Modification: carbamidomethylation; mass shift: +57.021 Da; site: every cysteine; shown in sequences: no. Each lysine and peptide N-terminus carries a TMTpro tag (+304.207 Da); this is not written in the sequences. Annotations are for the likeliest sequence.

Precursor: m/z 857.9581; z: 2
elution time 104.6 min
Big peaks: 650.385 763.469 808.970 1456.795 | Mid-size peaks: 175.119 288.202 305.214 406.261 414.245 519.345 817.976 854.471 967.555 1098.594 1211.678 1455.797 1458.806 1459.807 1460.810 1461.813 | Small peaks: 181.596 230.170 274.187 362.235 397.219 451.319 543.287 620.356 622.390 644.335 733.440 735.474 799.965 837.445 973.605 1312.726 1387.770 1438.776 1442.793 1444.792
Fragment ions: 175.119 = y1 +R; 288.202 = y2 +L; 406.261 = b1 +T; 519.345 = b2 +L; 650.385 = b3 +M; 763.469 = b4 +L; 973.605 = b6 +PL; 414.245 = y4-H3PO4; 543.287 = y5-H3PO4; 644.335 = y6-H3PO4; 854.471 = y8-H3PO4; 967.555 = y9-H3PO4; 1098.594 = y10-H3PO4; 1211.678 = y11-H3PO4; 622.390 = a3; 735.474 = a4; 808.970 = parent-H3PO4²⁺; 305.214 = cleaved tag
What it could be: {"TLMLPLTEGS[Phospho]LR": "99%"}
Modifications: phosphorylation on S10 | Monoisotopic mass: 1713.9061 Da | Organism: Mus musculus | Stretches of unproven order: P5-L6, T7-S10

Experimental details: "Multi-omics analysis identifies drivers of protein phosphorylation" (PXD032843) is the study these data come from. The sample was prepared from Mus musculus. Recorded for this sample: strain: Collaborative Cross strains (mixed in multiplex); material: heart; treatment: fasted 6 hours; extract: Fe-NTA phosphopeptide enrichment; multiplexed samples: male and female mice of 58 Collaborative Cross strains plus pooled reference. The protease here was trypsin. MS/MS fragmentation: HCD.